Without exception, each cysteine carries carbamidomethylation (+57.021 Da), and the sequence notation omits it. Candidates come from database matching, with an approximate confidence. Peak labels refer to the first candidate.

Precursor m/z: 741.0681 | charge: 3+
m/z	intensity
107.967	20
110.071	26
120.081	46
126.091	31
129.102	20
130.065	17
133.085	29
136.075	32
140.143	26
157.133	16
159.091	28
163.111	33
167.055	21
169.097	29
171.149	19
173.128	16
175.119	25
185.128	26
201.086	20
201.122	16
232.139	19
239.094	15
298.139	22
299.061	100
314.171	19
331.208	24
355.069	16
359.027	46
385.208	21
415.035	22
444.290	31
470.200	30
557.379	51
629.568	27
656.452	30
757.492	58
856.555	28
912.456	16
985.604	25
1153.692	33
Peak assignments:
y1 175.119
y2 232.139
y3 331.208
y4 444.290
y5 557.379
y6 656.452
y7 757.492
y8 856.555
y9 985.604
y11 1153.692
b2 185.128
b3 314.171
b4 385.208
a2 157.133
int. PAE 298.139
int. DPAW 470.200
W immonium 159.091
Best match: LAEAVDPAWDPAEVTVLLVGR
Confidence: high
Modifications: none
Formula: C101H161N25O31
Calculated monoisotopic mass: 2220.1790 Da
Share of listed intensity explained: 43%
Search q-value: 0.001
Taxon: Streptomyces coelicolor
Precursor neutral mass: 2220.182 Da
Order not fixed by the main ion series: L1-A2, V5-D10, P11-A12

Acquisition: Organism: Streptomyces coelicolor. The study maps lysine acetylation and succinylation in Streptomyces coelicolor and tests how deleting the sirtuin-type deacylases CobB1 and CobB2 changes them. Wild type was profiled for the acetylome, and wild type, ∆SccobB1 and ∆SccobB2 were quantified in three biological replicates after antibody enrichment of acetylated or succinylated peptides. Proteins were proteolysed with trypsin. Instrument = Q Exactive HF-X; fragmentation = HCD.